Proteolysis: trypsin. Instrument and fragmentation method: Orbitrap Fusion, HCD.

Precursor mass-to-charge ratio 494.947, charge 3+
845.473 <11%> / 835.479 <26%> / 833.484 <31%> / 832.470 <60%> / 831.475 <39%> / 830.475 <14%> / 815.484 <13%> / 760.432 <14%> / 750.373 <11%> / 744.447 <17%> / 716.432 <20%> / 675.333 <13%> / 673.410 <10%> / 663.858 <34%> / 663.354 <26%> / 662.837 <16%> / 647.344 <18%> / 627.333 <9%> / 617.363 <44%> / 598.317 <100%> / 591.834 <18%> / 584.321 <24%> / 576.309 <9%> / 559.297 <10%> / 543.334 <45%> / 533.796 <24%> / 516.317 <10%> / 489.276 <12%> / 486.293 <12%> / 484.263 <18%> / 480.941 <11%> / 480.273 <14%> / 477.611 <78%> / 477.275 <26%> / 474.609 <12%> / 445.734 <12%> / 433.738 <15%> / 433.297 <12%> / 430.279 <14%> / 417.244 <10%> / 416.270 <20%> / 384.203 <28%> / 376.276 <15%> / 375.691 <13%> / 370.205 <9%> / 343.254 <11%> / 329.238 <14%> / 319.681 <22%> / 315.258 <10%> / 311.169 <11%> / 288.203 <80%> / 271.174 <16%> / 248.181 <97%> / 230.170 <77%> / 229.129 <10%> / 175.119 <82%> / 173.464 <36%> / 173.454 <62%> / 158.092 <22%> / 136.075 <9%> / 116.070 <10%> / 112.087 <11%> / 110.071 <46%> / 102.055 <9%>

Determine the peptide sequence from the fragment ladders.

Precursor (3+) at m/z 494.947: neutral mass 1481.819 Da.

y ladder from the C-terminus, baseline water + proton = 19.018:
y1 175.119: +156.101 = R
y2 288.203: +113.084 = L/I
y3 417.244: +129.041 = E
y4 516.317: +99.073 = V
y5 617.363: +101.046 = T
y6 716.432: +99.069 = V
y7 845.473: +129.041 = E
Final y -> MH+: 637.35 = an unresolved gap

Combined: {637.35}EVTVELR. These steps give only the mass of each gap. Leu and Ile weigh the same, so both are written L.

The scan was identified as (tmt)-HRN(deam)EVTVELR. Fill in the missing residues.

Gap 637.35 -> (tmt)-HRN(deam) (637.350)
The peptide's calculated mass is 1481.815 Da.

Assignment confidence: 98%
Peak assignments: 102.055 imm(E), 110.071 imm(H), 112.087 imm(R-17), 158.092 y1-17, 175.119 y1, 230.170 cleaved tag, 271.174 y2-17, 288.203 y2, 311.169 b3-17(2+), 319.681 b3(2+), 375.691 b4-17(2+), 384.203 b4(2+), 417.244 y3, 433.738 b5(2+), 484.263 b6(2+), 489.276 prec-17(3+), 516.317 y4, 533.796 b7(2+), 598.317 b8(2+), 617.363 y5, 716.432 y6, 750.373 b4-17, 845.473 y7